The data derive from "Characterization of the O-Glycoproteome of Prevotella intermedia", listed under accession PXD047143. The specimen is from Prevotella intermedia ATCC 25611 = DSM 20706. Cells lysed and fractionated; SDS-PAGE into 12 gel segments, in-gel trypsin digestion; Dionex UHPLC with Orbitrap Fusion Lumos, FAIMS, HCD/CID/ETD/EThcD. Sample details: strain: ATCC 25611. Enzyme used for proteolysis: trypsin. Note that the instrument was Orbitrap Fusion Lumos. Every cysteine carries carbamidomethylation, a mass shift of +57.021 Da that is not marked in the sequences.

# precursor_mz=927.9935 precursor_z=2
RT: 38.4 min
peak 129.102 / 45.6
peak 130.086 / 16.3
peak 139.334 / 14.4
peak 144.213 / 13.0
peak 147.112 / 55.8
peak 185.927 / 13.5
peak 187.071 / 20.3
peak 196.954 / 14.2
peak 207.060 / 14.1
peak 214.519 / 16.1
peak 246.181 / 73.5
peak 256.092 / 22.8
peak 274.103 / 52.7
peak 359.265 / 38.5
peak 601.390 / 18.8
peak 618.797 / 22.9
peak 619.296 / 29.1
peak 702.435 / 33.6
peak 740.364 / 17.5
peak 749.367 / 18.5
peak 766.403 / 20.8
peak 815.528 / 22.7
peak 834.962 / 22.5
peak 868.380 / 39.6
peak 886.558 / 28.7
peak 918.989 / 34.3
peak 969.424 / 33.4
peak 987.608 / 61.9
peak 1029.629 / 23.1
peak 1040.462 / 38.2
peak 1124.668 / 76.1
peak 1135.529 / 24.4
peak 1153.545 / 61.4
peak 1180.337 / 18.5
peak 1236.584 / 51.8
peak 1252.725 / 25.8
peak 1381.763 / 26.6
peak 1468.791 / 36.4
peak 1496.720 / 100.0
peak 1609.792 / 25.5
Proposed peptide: GESLSEQHTALTLEIVK
P(correct): 99%
Modified residues: none; Calculated mass: 1853.9735 Da; Error: -0.5 ppm; Share of listed intensity explained: 86%; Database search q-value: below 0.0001; Measured neutral mass: 1853.972 Da
Ion assignments:
y1-H2O: 129.10
y1-NH3: 130.09
y1: 147.11
b2: 187.07
y2: 246.18
b3-H2O: 256.09
b3: 274.10
y3: 359.27
y5: 601.39
b12-H2O(2+): 618.80
b12-H2O(2+) M+1: 619.30
y6: 702.44
y7: 815.53
y15(2+): 834.96
b8: 868.38
y8: 886.56
precursor-H2O(2+): 918.99
b9: 969.42
y9: 987.61
b10: 1040.46
y10: 1124.67
b11-H2O: 1135.53
b11: 1153.55
b12-H2O: 1236.58
y11: 1252.73
y12: 1381.76
y13: 1468.79
b14: 1496.72
b15: 1609.79